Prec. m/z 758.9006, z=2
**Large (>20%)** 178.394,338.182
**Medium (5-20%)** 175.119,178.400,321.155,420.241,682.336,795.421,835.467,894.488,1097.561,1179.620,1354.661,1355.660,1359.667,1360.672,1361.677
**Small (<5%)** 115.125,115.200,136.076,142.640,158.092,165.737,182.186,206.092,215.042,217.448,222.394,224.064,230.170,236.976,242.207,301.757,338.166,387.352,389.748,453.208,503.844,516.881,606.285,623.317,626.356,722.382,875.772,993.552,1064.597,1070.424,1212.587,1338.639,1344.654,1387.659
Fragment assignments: [(175.119, "y1 +R"), (338.182, "y2 +Y"), (453.208, "y3 +D"), (623.317, "y5 +VA"), (722.382, "y6 +V"), (835.467, "y7 +L"), (1097.561, "y9 +FD"), (420.241, "b1 +[TMTpro]-D"), (682.336, "b3 +FD"), (795.421, "b4 +L"), (894.488, "b5 +V"), (993.552, "b6 +V"), (1064.597, "b7 +A"), (1179.620, "b8 +D"), (158.092, "y1-NH3"), (321.155, "y2-NH3"), (606.285, "y5-NH3"), (136.076, "imm Y")]
Possible sequences:
#1 [TMTpro]-DFDLVVADYR | 0.99
Formula: C63[13C]7H106N14[15N]2O21 | Monoisotopic mass: 1515.7894 Da | Precursor mass error: -1.8 ppm | Cleavages seen: 8 of 9 | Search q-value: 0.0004 | Source protein: Ribosome biogenesis protein UTP30 (UTP30, P36144) | Species: Saccharomyces cerevisiae | Observed mass: 1515.787 Da | Order not fixed by the main ion series: F2-D3

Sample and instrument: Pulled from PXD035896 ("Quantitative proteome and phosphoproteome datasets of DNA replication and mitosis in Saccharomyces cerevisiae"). The biological source of the sample is Saccharomyces cerevisiae. The sample: strain: W303; material: cells; genotype: wild type; medium: YEPD (yeast extract, peptone, glucose); method: TMT isobaric labelling. Protease used: trypsin. Fragmentation technique: HCD.